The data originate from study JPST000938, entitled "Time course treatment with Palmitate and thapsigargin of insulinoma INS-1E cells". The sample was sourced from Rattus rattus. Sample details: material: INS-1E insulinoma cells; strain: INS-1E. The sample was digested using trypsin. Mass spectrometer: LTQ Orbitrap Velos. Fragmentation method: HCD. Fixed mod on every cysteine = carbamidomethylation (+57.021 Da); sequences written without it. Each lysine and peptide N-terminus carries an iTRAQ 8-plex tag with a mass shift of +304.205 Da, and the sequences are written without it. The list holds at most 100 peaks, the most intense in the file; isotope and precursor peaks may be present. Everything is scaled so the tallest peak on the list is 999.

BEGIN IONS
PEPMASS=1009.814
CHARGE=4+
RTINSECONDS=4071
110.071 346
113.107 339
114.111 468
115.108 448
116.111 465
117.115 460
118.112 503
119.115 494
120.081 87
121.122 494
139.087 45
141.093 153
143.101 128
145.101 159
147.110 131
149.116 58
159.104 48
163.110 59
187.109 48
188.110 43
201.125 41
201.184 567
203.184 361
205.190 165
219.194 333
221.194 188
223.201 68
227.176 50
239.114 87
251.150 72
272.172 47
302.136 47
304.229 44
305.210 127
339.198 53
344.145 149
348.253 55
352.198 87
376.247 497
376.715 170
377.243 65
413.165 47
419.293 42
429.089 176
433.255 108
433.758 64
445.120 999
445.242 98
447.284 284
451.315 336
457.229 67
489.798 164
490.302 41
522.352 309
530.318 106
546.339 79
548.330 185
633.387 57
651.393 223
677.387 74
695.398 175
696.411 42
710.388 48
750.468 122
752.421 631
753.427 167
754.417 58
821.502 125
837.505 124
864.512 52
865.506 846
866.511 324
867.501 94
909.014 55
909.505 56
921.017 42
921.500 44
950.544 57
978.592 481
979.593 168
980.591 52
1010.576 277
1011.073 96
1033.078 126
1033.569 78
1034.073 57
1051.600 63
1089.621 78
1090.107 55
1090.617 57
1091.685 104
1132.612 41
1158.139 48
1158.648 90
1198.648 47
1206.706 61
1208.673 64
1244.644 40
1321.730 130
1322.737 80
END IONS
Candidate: AATFGLILDDVSLTHLTFGKEFTEAVEAK, 0.99
Theoretical neutral mass: 4035.2337 Da | Stretches of unproven order: V11-L13, T17-F18, G19-E21
Fragment ions: 865.506 b6, 752.421 b5, 118.112 reporter, 376.247 b1, 119.115 reporter, 121.122 reporter, 978.592 b7, 114.111 reporter, 116.111 reporter, 117.115 reporter, 115.108 reporter, 110.071 immonium H, 113.107 reporter, 451.315 y1, 866.511 b6 iso1, 522.352 y2, 447.284 b2, 651.393 y3, 548.330 b3, 695.398 b4, 979.593 b7 iso1, 753.427 b5 iso1, 344.145 internal LDD, 1321.730 b10, 305.210 cleaved tag, 1033.078 y13(2+), 821.502 y5, 837.505 a6, 750.468 y4, 530.318 b3-18, 1091.685 b8, 867.501 b6 iso2, 1158.648 y15(2+) iso1, 352.198 internal LTH, 239.114 internal TH, 1322.737 b10 iso1, 1033.569 y13(2+) iso1, 1089.621 y14(2+), 677.387 b4-18, 251.150 internal HL, 457.229 internal ILDD, 377.243 b1 iso1, 1208.673 y16(2+), 1051.600 y7, 1206.706 b9, 754.417 b5 iso2, 1090.617 y14(2+) iso2, 633.387 y3-18, 950.544 y6, 1034.073 y13(2+) iso2, 909.505 y11(2+) iso1, 348.253 a1, 1090.107 y14(2+) iso1, 909.014 y11(2+), 980.591 b7 iso2, 227.176 internal LI, 1158.139 y15(2+), 187.109 internal VS, 1198.648 y8, 302.136 internal DVS, 419.293 a2, 696.411 b4 iso1, 921.017 b15-18(2+), 201.125 internal SL